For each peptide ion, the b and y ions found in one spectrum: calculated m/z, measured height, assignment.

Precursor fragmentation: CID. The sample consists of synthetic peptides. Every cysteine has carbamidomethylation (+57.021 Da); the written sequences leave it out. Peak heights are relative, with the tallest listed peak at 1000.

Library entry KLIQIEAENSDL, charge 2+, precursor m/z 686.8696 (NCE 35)
247.129 63 y2+
334.161 38 y3+
355.270 139 b3+
448.204 101 y4+
483.329 101 b4+
520.293 38 b9++
563.809 139 b10++
577.246 101 y5+
596.413 532 b5+
621.322 1000 b11++
648.284 203 y6+
725.456 316 b6+
777.326 316 y7+
796.493 240 b7+
890.410 139 y8+
925.535 329 b8+
1018.469 165 y9+
1039.578 139 b9+
1126.610 165 b10+
1131.553 38 y10+
1241.637 51 b11+

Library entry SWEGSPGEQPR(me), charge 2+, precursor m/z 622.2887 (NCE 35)
274.119 220 b2+
286.187 80 y2+
349.185 40 y6++
403.161 100 b3+
414.246 90 y3+
460.183 40 b4+
485.733 100 y9++
543.289 10 y4+
547.215 260 b5+
578.773 20 y10++
600.310 50 y5+
644.267 10 b6+
697.363 1000 y6+
784.395 100 y7+
830.332 50 b8+
841.416 400 y8+
958.390 60 b9+
970.459 300 y9+

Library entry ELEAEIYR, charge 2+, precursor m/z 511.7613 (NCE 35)
175.119 100 y1+
243.134 50 b2+
326.177 40 y5++
338.182 1000 y2+
372.177 40 b3+
390.698 130 y6++
443.214 30 b4+
451.266 790 y3+
572.256 30 b5+
580.309 590 y4+
651.346 390 y5+
685.340 30 b6+
780.389 240 y6+
848.404 10 b7+

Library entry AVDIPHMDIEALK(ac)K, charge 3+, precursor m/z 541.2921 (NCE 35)
171.113 40 b2+
286.140 30 b3+
399.224 20 b4+
496.277 20 b5+
501.340 20 y4+
561.268 10 b10++
612.326 200 y10++
630.382 10 y5+
668.868 70 y11++
726.382 1000 y12++
775.916 20 y13++

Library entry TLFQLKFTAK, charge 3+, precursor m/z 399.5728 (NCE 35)
215.139 100 b2+
366.226 20 b6++
491.790 1000 y8++
548.332 60 y9++

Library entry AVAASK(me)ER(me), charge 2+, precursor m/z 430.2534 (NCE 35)
171.113 140 b2+
189.135 490 y1+
242.150 150 b3+
271.668 50 b6++
274.164 40 y4++
309.682 200 y5++
313.187 40 b4+
318.177 60 y2+
336.190 50 b7++
345.201 1000 y6++
394.735 240 y7++
400.219 80 b5+
460.288 70 y3+
542.330 20 b6+
547.320 260 y4+
618.357 200 y5+
671.372 210 b7+
689.394 530 y6+
788.462 20 y7+

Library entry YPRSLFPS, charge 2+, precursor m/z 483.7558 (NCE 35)
203.103 550 y2+
261.123 10 b2+
350.171 130 y3+
353.698 10 y6++
382.708 30 b6++
402.224 20 y7++
417.224 140 b3+
431.235 330 b7++
617.341 120 b5+
706.388 20 y6+
764.409 1000 b6+
803.441 20 y7+

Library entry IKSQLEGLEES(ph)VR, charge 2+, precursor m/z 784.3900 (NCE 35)
242.186 150 b2+
274.187 280 y2+
329.218 140 b3+
350.205 10 b6++
378.716 20 b7++
406.681 40 y6++
435.258 10 b8++
441.186 200 y3+
457.277 80 b4+
499.713 30 y8++
499.779 40 b9++
556.255 30 y9++
570.228 320 y4+
620.284 100 y10++
647.800 30 b11++
663.800 70 y11++
697.334 90 b12++
699.271 830 y5+
727.848 120 y12++
756.425 640 b7+
812.355 80 y6+
869.376 1000 y7+
998.419 450 y8+
1111.503 240 y9+
1127.594 250 b10+
1239.562 20 y10+
1294.593 30 b11+
1326.594 570 y11+
1393.661 70 b12+

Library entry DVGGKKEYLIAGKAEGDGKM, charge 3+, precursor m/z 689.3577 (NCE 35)
215.103 40 b2+
272.124 10 b3+
278.153 20 y2+
329.146 40 b4+
335.175 200 y3+
354.155 10 y7++
357.693 30 b7++
439.224 20 b8++
446.713 40 y9++
450.202 30 y4+
457.241 40 b5+
482.232 110 y10++
507.223 110 y5+
538.774 190 y11++
552.308 80 b10++
585.336 50 b6+
587.827 120 b11++
595.316 70 y12++
616.338 60 b12++
636.266 110 y6+
680.385 180 b13++
707.303 190 y7+
714.378 30 b7+
715.904 100 b14++
741.369 40 y14++
780.425 280 b15++
805.416 140 y15++
808.936 180 b16++
835.398 50 y8+
866.449 1000 b17++
869.464 70 y16++
877.441 50 b8+
892.419 240 y9+
894.960 250 b18++
897.975 30 y17++
926.485 270 y18++
959.007 230 b19++
963.456 220 y10+
990.525 80 b9+
1076.541 50 y11+
1103.609 90 b10+
1174.647 30 b11+
1231.668 20 b12+

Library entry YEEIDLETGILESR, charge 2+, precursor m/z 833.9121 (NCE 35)
262.151 140 y2+
293.113 190 b2+
391.194 230 y3+
422.156 330 b3+
504.278 670 y4+
535.240 170 b4+
617.362 170 y5+
623.338 10 y11++
650.267 330 b5+
674.383 730 y6+
687.859 70 y12++
752.380 30 y13++
763.351 300 b6+
775.431 980 y7+
892.393 300 b7+
904.473 1000 y8+
993.441 220 b8+
1017.557 490 y9+
1050.463 110 b9+
1132.584 1000 y10+
1163.547 350 b10+
1245.668 300 y11+
1276.631 160 b11+
1374.711 230 y12+
1405.673 110 b12+
1492.705 20 b13+

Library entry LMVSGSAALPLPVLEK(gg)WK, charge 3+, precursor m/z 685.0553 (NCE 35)
245.132 500 b2+
288.169 20 y3++
333.192 60 y2+
344.200 230 b3+
352.690 10 y4++
409.232 40 y5++
431.232 130 b4+
488.254 160 b5+
507.293 600 y7++
563.835 30 y8++
575.330 210 y3+
612.361 440 y9++
646.323 150 b7+
668.903 200 y10++
704.373 470 y4+
717.360 160 b8+
739.940 260 y12++
783.456 270 y13++
817.457 200 y5+
830.444 240 b9+
855.483 1000 y15++
860.987 40 b16++
916.525 180 y6+
927.497 70 b10+
1013.578 490 y7+
1040.581 180 b11+
1126.662 20 y8+
1223.715 550 y9+
1236.702 30 b13+
1336.799 30 y10+